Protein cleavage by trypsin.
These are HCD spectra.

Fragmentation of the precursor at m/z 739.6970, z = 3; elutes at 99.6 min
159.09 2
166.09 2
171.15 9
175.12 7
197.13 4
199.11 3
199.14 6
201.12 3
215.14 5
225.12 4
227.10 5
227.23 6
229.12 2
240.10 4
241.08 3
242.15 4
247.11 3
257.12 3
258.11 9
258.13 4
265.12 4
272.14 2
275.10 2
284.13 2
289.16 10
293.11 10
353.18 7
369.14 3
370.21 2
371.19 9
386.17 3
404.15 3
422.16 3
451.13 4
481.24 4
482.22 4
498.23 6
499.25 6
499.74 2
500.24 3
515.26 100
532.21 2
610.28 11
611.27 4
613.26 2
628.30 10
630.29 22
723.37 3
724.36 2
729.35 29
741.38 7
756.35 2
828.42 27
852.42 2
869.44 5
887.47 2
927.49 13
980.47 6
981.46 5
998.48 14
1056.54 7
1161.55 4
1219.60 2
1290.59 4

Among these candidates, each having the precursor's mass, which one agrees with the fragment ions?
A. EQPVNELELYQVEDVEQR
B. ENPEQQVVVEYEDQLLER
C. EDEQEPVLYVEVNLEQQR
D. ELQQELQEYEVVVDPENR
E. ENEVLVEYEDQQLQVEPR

ELQQELQEYEVVVDPENR, listed as D.

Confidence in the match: high
Explained peaks: int(VV-CO) (171.15), y1 (175.12), int(PE-CO) (199.11), int(VV) (199.14), int(EV-CO) (201.12), a2 (215.14), b2-H2O (225.12), int(PE) (227.10), int(EV) (229.12), int(QE-H2O) (240.10), int(LQ) (242.15), int(QQ) (257.12), int(QE) (258.11), y4²⁺ (258.13), int(EY-CO) (265.12), y2-NH3 (272.14), int(EY-H2O) (275.10), y2 (289.16), int(EY) (293.11), b3-H2O (353.18), int(LQQ) (370.21), b3 (371.19), int(QQE) (386.17), int(EYE-H2O) (404.15), int(EYE) (422.16), b4-H2O (481.24), b4-NH3 (482.22), y4-NH3 (498.23), b4 (499.25), int(ELQE) (500.24), y4 (515.26), b5-H2O (610.28), b5-NH3 (611.27), y5-NH3 (613.26), b5 (628.30), y5 (630.29), b6-H2O (723.37), y6 (729.35), b6 (741.38), y7 (828.42), b7-NH3 (852.42), b7 (869.44), y8 (927.49), b8-H2O (980.47), b8-NH3 (981.46), b8 (998.48), y9 (1056.54), b9 (1161.55), y10 (1219.60), b10 (1290.59)